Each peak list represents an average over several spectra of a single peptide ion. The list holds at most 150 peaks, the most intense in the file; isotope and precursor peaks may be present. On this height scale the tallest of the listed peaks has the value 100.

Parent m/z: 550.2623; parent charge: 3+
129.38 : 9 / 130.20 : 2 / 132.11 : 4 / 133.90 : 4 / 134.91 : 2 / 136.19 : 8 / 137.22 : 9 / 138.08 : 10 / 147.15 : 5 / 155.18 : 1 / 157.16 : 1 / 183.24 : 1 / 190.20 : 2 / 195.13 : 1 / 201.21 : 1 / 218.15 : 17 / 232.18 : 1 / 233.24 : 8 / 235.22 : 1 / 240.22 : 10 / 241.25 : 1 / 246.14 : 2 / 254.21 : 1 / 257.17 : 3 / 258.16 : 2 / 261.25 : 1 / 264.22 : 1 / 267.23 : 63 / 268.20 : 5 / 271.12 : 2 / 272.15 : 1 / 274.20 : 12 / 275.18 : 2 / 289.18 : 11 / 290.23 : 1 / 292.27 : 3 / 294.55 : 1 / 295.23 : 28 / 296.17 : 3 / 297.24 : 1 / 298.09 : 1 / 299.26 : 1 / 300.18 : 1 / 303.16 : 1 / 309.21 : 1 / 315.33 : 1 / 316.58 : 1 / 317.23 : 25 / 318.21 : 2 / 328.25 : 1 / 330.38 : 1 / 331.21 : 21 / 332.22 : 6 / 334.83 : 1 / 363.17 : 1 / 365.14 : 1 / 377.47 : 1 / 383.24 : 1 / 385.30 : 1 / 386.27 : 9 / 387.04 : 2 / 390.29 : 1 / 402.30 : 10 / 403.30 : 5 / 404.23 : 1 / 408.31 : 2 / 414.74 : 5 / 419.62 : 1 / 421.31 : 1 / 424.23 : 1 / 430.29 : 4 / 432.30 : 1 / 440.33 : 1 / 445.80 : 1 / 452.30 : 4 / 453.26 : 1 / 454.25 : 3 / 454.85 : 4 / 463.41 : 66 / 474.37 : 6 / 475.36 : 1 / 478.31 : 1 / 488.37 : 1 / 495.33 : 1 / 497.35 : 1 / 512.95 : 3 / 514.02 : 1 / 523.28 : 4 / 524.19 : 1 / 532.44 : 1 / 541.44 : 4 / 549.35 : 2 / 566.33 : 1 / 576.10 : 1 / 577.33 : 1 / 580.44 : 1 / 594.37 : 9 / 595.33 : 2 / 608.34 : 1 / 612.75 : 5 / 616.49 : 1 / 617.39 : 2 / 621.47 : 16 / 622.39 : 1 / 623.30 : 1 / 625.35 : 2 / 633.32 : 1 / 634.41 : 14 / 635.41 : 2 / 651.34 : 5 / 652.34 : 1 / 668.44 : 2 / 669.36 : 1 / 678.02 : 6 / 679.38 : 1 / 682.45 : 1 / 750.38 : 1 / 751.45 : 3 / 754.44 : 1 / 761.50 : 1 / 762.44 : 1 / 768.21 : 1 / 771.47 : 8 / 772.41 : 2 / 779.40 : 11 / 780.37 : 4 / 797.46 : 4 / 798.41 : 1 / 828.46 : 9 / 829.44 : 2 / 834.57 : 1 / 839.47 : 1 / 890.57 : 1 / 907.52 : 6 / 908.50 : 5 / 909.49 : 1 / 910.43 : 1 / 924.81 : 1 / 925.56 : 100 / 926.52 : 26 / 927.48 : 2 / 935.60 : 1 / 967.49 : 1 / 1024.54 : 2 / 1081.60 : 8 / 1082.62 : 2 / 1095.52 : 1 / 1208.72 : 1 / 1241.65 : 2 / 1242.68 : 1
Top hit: FFIC(+57.02)GVPGHC(+57.02)AAGQK
Estimated probability: 99%
Other candidates: n/a
PTMs: carbamidomethylation on C4 and carbamidomethylation on C10; Matched intensity: 54%
Explained peaks: 138.08 is y(2) 2+; 147.15 is y(1); 267.23 is a(2); 295.23 is b(2); 386.27 is y(7) 2+ or y(4)-NH3; 402.30 is b(7)-H2O 2+; 408.31 is b(3); 463.41 is y(9) 2+; 474.37 is y(5); 475.36 is y(5) iso1; 512.95 is y(10) 2+; 541.44 is y(11) 2+; 621.47 is y(12) 2+; 634.41 is y(6); 635.41 is y(6) iso1; 678.02 is y(13) 2+; 751.45 is y(14) 2+; 771.47 is y(7); 772.41 is y(7) iso1; 828.46 is y(8); 829.44 is y(8) iso1; 925.56 is y(9); 926.52 is y(9) iso1; 1081.60 is y(11); 1082.62 is y(11) iso1

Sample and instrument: The sample originates from Zea mays. The spectra were recorded with HCD fragmentation. The fragment scans are low resolution (about ±0.5 m/z).